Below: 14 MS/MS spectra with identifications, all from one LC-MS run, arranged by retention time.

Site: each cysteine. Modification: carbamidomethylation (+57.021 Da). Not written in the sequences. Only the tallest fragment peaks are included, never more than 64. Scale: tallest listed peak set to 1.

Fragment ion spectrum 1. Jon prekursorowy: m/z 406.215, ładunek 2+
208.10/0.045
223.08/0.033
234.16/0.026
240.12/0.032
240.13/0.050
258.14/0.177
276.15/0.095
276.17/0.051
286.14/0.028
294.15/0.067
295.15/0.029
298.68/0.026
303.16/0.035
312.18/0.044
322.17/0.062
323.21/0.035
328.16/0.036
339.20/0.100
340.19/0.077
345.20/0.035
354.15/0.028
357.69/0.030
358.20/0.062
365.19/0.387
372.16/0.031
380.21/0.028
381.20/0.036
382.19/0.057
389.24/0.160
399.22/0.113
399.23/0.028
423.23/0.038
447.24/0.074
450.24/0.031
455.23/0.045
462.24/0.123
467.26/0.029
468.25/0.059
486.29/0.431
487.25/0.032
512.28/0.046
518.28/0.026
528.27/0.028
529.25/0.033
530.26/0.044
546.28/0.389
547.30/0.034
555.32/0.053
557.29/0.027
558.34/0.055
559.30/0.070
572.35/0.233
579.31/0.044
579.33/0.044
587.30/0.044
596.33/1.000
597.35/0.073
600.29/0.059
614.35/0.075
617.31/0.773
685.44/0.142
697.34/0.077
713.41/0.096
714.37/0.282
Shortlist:
1. HGVAPPHP [very likely]
Calculated monoisotopic mass: 810.4137 Da
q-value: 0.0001
Species: Caulobacter vibrioides
Neutral mass: 810.415 Da
Peaks accounted for:
ion	m/z
b3	294.15
b4	365.19
y4	447.24
b5	462.24
y5	518.28
b6	559.30

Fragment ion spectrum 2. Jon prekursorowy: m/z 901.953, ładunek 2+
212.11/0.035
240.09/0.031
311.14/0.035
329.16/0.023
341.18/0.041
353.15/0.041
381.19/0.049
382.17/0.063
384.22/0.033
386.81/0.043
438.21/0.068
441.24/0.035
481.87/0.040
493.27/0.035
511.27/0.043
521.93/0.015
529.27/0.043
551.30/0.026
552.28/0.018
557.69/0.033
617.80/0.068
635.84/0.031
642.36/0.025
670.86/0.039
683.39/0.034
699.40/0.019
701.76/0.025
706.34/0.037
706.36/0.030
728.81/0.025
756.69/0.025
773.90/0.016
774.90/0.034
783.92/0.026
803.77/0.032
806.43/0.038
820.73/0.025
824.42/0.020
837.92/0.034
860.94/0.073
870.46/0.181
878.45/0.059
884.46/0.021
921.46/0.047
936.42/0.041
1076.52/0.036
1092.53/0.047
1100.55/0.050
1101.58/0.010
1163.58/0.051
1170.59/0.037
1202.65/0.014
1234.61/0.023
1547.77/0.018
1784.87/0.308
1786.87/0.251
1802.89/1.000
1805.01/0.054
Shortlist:
1. QQAAGIAAGNSKPWM[Oxidation]TR [very likely]
Calculated monoisotopic mass: 1801.8894 Da
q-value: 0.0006
Species: Caulobacter vibrioides
Neutral mass: 1801.891 Da
Peaks accounted for:
ion	m/z
b2-NH3	240.09
b3-NH3	311.14
b4-H2O	381.19
b4-NH3	382.17
b5-H2O	438.21
b6-H2O	551.30
b6-NH3	552.28
y11^2	617.80
y5	706.34
y15^2	773.90
y16^2	837.92
y7	921.46
y9	1092.53
y10	1163.58
y11	1234.61
precursor	1802.89

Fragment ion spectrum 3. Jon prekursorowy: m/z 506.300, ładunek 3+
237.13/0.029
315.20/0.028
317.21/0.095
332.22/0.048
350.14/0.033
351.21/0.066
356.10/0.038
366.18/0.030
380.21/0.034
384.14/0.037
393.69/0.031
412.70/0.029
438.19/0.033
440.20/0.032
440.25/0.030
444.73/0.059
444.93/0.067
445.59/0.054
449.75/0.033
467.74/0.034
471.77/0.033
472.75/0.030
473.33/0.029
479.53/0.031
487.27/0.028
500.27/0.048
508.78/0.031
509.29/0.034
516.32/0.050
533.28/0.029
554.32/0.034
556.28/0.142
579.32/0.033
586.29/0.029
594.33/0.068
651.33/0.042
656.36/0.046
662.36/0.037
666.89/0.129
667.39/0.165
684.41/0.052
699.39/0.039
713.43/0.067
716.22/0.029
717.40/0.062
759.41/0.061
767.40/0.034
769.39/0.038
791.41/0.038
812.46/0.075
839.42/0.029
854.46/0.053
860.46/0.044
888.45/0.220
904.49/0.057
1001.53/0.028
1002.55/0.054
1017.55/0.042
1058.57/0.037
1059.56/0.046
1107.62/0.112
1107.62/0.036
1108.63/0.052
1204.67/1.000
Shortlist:
1. ALKPPRPPVDEIGK [very likely]
Calculated monoisotopic mass: 1515.8773 Da
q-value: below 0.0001
Species: Caulobacter vibrioides
Neutral mass: 1515.878 Da
Peaks accounted for:
ion	m/z
y3	317.21
b6^2	332.22
int. PPR	351.21
y12^3	444.93
y10^2	554.32
y11-NH3^2	594.33
y12^2	666.89
y12^2+i	667.39
y8	854.46
y10	1107.62
y10+i	1108.63
y11	1204.67
Another precursor seems to contribute: NSQPADLLR, charge 2, m/z 507.27; its peaks: y4 516.32, y6 684.41, y7 812.46, b8 839.42

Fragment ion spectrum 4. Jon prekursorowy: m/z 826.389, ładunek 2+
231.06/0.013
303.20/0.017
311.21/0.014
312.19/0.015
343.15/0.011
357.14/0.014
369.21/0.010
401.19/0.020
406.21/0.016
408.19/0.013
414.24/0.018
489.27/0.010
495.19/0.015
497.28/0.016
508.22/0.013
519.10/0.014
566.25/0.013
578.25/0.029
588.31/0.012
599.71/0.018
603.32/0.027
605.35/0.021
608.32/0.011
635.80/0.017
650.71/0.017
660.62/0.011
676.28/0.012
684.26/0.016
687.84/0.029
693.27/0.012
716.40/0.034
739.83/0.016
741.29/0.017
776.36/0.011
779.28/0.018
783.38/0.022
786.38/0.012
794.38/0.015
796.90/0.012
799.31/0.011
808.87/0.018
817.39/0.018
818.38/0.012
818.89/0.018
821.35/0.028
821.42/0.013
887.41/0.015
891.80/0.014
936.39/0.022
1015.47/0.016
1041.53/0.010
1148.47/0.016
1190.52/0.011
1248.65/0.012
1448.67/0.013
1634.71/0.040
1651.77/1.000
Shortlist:
1. GGYKGDGWDLNGEVGK [very likely]
Calculated monoisotopic mass: 1650.7638 Da
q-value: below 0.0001
Species: Caulobacter vibrioides
Neutral mass: 1650.763 Da
Peaks accounted for:
ion	m/z
y3	303.20
b4	406.21
y4-H2O	414.24
y5	489.27
b6	578.25
y6	603.32
y13^2	687.84
y7	716.40
precursor-H2O^2	817.39
b8	821.35
b9	936.39
b14	1448.67
precursor	1651.77

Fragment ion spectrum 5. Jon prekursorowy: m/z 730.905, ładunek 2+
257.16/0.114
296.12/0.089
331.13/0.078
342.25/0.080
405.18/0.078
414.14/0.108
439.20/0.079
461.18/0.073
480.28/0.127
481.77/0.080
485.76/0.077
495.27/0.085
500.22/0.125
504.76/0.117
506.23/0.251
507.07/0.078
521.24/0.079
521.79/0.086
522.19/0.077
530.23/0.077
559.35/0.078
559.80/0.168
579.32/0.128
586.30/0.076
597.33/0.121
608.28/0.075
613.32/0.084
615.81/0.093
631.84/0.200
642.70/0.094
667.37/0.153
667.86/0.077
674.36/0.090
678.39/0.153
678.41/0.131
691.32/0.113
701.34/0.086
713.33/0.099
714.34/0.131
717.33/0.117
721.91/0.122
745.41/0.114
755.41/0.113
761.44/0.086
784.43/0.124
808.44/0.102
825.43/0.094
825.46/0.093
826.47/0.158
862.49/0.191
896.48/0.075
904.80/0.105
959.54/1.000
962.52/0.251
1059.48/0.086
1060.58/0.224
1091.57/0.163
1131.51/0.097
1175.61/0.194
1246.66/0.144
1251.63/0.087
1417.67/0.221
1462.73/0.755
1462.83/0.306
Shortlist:
1. KAGIEHFVFVTGR [very likely]
Calculated monoisotopic mass: 1459.7936 Da
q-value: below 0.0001
Species: Caulobacter vibrioides
Neutral mass: 1459.795 Da
Peaks accounted for:
ion	m/z
b3	257.16
y8^2	481.77
y5	579.32
y6	678.39
y7-NH3	808.44
y7	825.46
y8	962.52
y9	1091.57

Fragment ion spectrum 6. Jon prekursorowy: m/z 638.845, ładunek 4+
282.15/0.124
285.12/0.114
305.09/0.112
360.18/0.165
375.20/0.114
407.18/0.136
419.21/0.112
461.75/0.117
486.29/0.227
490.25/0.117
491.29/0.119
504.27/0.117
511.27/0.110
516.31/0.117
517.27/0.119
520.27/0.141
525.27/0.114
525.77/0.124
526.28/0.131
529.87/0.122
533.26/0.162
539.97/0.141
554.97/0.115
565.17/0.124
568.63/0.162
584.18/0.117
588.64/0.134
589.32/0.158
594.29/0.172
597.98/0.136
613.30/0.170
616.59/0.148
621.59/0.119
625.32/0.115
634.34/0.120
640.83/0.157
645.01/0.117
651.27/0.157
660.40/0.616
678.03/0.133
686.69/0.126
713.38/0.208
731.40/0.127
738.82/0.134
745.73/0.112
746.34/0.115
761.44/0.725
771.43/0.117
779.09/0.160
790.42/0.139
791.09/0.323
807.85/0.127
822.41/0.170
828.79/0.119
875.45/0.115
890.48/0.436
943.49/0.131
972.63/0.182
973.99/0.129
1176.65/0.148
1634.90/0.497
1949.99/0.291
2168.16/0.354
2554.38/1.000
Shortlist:
1. ALAEHGDKVGAAEKTAIETGITELK [very likely]
Calculated monoisotopic mass: 2551.3493 Da
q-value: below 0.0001
Species: Caulobacter vibrioides
Neutral mass: 2551.351 Da
Peaks accounted for:
ion	m/z
b16^3	517.27
b11^2	525.27
b11^2+i	525.77
b17^3	554.97
b18^3	597.98
b13^2	625.32
precursor-H2O^4	634.34
y6	660.40
y7	761.44
b8	822.41
y8	890.48
b20	1949.99
y21	2168.16

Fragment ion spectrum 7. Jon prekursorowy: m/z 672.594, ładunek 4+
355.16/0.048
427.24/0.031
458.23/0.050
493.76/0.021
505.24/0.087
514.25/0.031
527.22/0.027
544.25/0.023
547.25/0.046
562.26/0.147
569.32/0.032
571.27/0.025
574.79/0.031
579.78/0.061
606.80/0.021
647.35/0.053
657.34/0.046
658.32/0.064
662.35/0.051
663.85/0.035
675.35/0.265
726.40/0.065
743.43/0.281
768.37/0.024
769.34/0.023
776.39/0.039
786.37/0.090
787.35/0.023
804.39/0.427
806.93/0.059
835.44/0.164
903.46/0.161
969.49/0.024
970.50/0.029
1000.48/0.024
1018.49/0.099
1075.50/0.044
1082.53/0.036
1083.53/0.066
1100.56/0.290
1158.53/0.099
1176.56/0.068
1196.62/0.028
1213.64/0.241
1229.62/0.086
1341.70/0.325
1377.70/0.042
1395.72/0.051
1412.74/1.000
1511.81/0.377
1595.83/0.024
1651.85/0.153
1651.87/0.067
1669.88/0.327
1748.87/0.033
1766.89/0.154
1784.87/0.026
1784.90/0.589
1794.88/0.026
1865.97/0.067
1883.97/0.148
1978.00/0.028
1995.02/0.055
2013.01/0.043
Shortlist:
1. KNFDGLEVDGTVAQINQDGQLNRR [near certain]
Calculated monoisotopic mass: 2686.3423 Da
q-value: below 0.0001
Species: Caulobacter vibrioides
Neutral mass: 2686.347 Da
Peaks accounted for:
ion	m/z
y8^2	493.76
b4	505.24
b5-H2O	544.25
b5	562.26
b11-H2O^2	579.78
a6	647.35
b6-H2O	657.34
b6-NH3	658.32
y11-H2O^2	662.35
b6	675.35
y6-NH3	726.40
y6	743.43
a7	776.39
b7-H2O	786.37
b7	804.39
y14^2	806.93
y15^2	835.44
b8	903.46
y8-NH3	969.49
y8-NH3+i	970.50
b9-H2O	1000.48
b9	1018.49
b10	1075.50
y9-NH3	1083.53
y9	1100.56
b11-H2O	1158.53
b11	1176.56
y10-NH3	1196.62
y10	1213.64
y11	1341.70
y12-NH3	1395.72
y12	1412.74
y13	1511.81
y14-NH3	1595.83
y15-H2O	1651.87
y15	1669.88
y16-H2O	1766.89
y16	1784.90
y17-H2O	1865.97
y17	1883.97
y18-H2O	1995.02
y18	2013.01

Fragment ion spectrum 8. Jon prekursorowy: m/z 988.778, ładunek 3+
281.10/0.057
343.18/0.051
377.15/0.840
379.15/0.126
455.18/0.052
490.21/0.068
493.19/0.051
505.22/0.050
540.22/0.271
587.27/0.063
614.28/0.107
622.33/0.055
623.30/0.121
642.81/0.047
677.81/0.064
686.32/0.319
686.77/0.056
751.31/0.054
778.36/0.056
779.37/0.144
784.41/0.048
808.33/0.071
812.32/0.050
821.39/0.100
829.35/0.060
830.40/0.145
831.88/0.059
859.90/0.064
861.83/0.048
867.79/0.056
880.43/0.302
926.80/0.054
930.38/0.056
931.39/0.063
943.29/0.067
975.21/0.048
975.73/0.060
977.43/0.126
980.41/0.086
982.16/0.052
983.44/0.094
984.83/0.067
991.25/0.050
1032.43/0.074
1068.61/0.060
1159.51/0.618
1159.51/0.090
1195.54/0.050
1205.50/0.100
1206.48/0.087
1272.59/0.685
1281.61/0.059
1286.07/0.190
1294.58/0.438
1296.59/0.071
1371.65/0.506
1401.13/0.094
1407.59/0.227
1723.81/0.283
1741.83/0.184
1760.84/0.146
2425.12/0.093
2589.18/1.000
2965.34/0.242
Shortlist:
1. TCDIKDPSQNIVWTTPEGGGGPNYPNM[Oxidation] [very likely]
Calculated monoisotopic mass: 2963.3066 Da
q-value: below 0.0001
Species: Caulobacter vibrioides
Neutral mass: 2963.312 Da
Peaks accounted for:
ion	m/z
y3	377.15
y4	540.22
b12-NH3^2	677.81
b12^2	686.32
y6	751.31
b13^2	779.37
y7	808.33
b14-NH3^2	821.39
b15^2	880.43
b10	1159.51
y12	1205.50
b11	1272.59
b24-NH3^2	1286.07
b24^2	1294.58
b12	1371.65
y14	1407.59
b15-H2O	1741.83
b23	2425.12

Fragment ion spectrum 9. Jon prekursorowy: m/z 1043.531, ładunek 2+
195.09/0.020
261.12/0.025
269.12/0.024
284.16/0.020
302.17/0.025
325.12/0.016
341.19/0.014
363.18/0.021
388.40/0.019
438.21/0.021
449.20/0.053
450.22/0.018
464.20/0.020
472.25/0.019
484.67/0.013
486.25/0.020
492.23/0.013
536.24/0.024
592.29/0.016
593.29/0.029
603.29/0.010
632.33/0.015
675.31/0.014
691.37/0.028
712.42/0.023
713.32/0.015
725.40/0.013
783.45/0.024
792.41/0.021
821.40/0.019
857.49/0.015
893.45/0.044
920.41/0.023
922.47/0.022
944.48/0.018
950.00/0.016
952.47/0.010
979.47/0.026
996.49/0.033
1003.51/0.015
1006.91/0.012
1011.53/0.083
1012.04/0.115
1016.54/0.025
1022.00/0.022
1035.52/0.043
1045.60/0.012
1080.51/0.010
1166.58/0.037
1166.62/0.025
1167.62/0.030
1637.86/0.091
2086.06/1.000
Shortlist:
1. STIM[Oxidation]PQFVGLTFGVHNGHK [very likely]
Calculated monoisotopic mass: 2085.0466 Da
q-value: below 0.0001
Species: Caulobacter vibrioides
Neutral mass: 2085.047 Da
Peaks accounted for:
ion	m/z
b3-H2O	284.16
b3	302.17
y3	341.19
y4-NH3	438.21
b4	449.20
y5	592.29
y6	691.37
b7	821.40
b17-NH3^2	893.45
y9-NH3	979.47
y9	996.49
precursor-CH4SO^2	1011.53
precursor-CH4SO^2+i	1012.04
y11	1166.62
y11+i	1167.62
y15	1637.86
precursor	2086.06

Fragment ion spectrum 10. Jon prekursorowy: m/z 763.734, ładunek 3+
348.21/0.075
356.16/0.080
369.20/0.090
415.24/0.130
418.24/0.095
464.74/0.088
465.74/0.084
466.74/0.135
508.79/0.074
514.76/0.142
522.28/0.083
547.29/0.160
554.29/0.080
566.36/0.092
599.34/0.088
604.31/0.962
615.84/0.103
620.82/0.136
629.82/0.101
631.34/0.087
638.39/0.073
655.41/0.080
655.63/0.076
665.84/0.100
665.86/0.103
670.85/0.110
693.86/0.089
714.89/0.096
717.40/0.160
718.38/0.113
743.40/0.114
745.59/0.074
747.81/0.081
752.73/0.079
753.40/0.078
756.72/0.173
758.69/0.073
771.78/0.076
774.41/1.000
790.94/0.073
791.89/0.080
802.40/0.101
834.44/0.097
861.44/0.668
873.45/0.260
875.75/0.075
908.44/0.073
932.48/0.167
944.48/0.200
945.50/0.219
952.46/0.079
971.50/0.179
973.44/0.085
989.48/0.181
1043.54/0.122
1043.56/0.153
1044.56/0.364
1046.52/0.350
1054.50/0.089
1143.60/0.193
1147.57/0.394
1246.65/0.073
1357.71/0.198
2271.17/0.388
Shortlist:
1. MKLDNTVAAVVTGGASGLGEATAR [near certain]
Calculated monoisotopic mass: 2288.1794 Da
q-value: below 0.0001
Species: Caulobacter vibrioides
Neutral mass: 2288.180 Da
Peaks accounted for:
ion	m/z
y4	418.24
y10^2	466.74
y12-H2O^2	514.76
b10^2	522.28
y5	547.29
y6	604.31
b14-NH3^2	670.85
b15^2	714.89
y7	717.40
y8	774.41
b7	802.40
b18-H2O^2	834.44
y9	861.44
b8	873.45
y10	932.48
b9	944.48
y11-H2O	971.50
y11	989.48
b10	1043.56
y12	1046.52
y13	1147.57
y14	1246.65
b14	1357.71

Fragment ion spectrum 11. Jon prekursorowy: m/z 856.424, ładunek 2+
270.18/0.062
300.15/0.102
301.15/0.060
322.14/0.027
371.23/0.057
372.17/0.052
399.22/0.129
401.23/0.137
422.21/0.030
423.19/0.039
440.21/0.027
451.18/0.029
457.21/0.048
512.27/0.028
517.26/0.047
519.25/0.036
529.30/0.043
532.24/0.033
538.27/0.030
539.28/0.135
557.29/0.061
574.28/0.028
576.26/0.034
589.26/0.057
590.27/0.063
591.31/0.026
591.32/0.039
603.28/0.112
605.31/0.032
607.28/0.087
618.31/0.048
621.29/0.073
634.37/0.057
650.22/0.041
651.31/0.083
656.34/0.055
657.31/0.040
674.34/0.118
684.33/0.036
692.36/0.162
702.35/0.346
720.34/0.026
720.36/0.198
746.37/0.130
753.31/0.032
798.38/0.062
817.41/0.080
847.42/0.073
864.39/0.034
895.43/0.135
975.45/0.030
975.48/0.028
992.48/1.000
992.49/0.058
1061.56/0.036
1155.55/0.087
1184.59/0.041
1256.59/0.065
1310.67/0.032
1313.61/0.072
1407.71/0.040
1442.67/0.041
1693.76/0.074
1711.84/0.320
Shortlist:
1. VGLEGTYPPFNFQDK [near certain]
Calculated monoisotopic mass: 1710.8253 Da
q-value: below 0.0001
Species: Caulobacter vibrioides
Neutral mass: 1710.833 Da
Peaks accounted for:
ion	m/z
b3	270.18
int. GTY	322.14
a4	371.23
b4	399.22
y4-H2O	519.25
a6	529.30
b6-H2O	539.28
b6	557.29
y5	651.31
y11^2	657.31
a7	692.36
b7-H2O	702.35
b7	720.36
y6	798.38
b8	817.41
precursor-H2O^2	847.42
y7	895.43
y8-NH3	975.45
y8	992.48
y9	1155.55
y10	1256.59
y11	1313.61
y12	1442.67
precursor	1711.84

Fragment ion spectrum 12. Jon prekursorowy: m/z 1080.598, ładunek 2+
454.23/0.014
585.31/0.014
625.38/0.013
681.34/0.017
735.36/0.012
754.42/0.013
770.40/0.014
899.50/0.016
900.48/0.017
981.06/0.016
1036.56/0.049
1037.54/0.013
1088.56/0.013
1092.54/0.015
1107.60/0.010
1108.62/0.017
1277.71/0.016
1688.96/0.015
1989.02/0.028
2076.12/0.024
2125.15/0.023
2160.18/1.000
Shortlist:
1. AEASLINALGLAPGQEITHVR [very likely]
Calculated monoisotopic mass: 2159.1699 Da
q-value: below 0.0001
Species: Caulobacter vibrioides
Neutral mass: 2159.181 Da
Peaks accounted for:
ion	m/z
b5-H2O	454.23
y5	625.38
y6	754.42
b8	770.40
y9	1036.56
y10	1107.60
y12	1277.71
y16	1688.96
precursor	2160.18

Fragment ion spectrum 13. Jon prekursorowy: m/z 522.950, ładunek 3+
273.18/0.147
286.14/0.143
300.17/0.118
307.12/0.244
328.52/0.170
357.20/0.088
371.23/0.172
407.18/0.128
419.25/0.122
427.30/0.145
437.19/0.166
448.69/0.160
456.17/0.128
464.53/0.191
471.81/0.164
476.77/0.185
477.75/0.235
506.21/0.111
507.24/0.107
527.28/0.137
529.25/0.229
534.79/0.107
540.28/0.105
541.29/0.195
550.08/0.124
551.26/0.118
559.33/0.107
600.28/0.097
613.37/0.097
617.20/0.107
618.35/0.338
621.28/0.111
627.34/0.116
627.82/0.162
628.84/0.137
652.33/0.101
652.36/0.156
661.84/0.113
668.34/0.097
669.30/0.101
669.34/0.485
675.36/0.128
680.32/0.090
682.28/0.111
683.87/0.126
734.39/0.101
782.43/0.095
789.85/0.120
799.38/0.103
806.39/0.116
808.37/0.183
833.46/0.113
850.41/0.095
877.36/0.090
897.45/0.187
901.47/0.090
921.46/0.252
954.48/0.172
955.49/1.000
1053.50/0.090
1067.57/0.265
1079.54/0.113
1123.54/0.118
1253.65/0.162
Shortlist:
1. VTLWIGDLQWHAK [near certain]
Calculated monoisotopic mass: 1565.8354 Da
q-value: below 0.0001
Species: Caulobacter vibrioides
Neutral mass: 1565.828 Da
Peaks accounted for:
ion	m/z
int. IGD	286.14
int. WIG	357.20
y8^2	477.75
y4	541.29
b5	613.37
y10^2	627.34
y5-NH3	652.33
y5	669.34
b11^2	675.36
y11^2	683.87
y12^2	734.39
y6	782.43
y7	897.45
y8	954.48
y9	1067.57
y10	1253.65

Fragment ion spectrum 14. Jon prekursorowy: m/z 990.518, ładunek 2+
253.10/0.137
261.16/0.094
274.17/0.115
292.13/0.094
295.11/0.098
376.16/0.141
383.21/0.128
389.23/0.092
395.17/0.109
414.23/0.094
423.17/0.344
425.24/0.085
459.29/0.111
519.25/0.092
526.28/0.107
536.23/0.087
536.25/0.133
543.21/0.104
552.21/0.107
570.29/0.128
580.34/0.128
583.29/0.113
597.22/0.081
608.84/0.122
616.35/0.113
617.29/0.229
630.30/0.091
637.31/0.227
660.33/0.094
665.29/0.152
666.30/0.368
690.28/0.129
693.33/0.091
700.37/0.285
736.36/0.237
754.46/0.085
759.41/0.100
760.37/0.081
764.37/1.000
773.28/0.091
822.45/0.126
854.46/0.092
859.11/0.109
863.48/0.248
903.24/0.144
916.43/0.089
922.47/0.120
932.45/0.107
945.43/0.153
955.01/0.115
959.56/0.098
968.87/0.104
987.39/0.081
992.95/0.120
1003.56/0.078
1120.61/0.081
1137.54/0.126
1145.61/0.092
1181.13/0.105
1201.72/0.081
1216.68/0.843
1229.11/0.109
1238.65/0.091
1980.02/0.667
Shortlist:
1. AGFM[Oxidation]LEVPASVVASYAPVR [very likely]
Calculated monoisotopic mass: 1979.0186 Da
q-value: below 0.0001
Species: Caulobacter vibrioides
Neutral mass: 1979.021 Da
Peaks accounted for:
ion	m/z
a4	395.17
b4	423.17
b5	536.25
y12^2	608.84
b6	665.29
b7-CH4SO	700.37
b7	764.37
b9	932.45
y18^2	955.01
y12	1216.68
precursor	1980.02

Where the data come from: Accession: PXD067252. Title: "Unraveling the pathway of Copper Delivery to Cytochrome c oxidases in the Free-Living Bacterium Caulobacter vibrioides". Taxonomy: Caulobacter vibrioides NA1000. The sample: strain: NA1000; material: whole cells. Protein digestion was performed with trypsin. Spectrometer: timsTOF Pro.